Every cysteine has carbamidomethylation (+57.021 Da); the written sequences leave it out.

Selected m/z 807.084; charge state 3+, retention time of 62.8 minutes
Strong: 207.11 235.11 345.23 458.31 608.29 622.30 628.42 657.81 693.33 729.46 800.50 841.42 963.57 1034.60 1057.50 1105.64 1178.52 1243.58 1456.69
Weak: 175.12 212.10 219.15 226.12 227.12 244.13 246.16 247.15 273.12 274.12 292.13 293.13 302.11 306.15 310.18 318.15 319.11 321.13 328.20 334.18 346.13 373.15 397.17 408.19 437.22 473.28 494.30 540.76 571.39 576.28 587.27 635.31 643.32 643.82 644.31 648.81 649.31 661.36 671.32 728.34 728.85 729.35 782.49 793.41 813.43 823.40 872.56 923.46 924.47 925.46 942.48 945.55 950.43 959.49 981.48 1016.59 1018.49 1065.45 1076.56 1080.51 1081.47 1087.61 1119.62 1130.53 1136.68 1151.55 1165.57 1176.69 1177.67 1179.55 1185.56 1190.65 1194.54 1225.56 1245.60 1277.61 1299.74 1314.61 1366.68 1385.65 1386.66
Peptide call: AYGIEHGLTN[Deamidated]WAAAYATGLLVAR
How sure: 0.99
Calculated monoisotopic mass: 2418.2332 Da
Explained intensity: 71%
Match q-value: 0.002
From protein: Large ribosomal subunit protein uL18 C-terminal eukaryotes domain-containing protein (FUG_LOCUS178998, A0A2H3GVD0)
Species: Gibberella zeae
Measured neutral mass: 2418.230 Da
Order not fixed by the main ion series: A1-Y2, I4-H6
Annotated peaks: 175.12 -> y1; 246.16 -> y2; 345.23 -> y3; 458.31 -> y4; 571.39 -> y5; 628.42 -> y6; 729.46 -> y7; 800.50 -> y8; 963.57 -> y9; 1034.60 -> y10; 1105.64 -> y11; 1176.69 -> y12; 235.11 -> b2; 292.13 -> b3; 671.32 -> b6; 728.34 -> b7; 841.42 -> b8; 942.48 -> b9; 1057.50 -> b10; 1243.58 -> b11; 622.30 -> b11++; 1314.61 -> b12; 657.81 -> b12++; 1385.65 -> b13; 693.33 -> b13++; 1456.69 -> b14; 728.85 -> b14++; 981.48 -> b19++; 328.20 -> y3-NH3; 782.49 -> y8-H2O; 945.55 -> y9-H2O; 473.28 -> y9-H2O++; 1016.59 -> y10-H2O; 274.12 -> b3-H2O; 924.47 -> b9-H2O; 1225.56 -> b11-H2O; 648.81 -> b12-H2O++; 207.11 -> a2; 643.32 -> a6; 813.43 -> a8; 302.11 -> internal N[Deamidated]W; 306.15 -> internal AAY; 334.18 -> internal YGI; 373.15 -> internal N[Deamidated]WA; 437.22 -> internal GIEH; 649.31 -> b12-H2O++ isotope; 729.35 -> b14++ isotope; 1386.66 -> b13 isotope

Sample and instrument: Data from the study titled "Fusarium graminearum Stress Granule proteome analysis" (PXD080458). Taxon: Fusarium graminearum. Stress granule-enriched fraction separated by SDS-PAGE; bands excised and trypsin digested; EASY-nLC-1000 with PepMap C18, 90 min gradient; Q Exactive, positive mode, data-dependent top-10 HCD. Recorded for this sample: extract: stress granule-enriched fraction. The protease here was trypsin. Analysis was carried out on Q Exactive.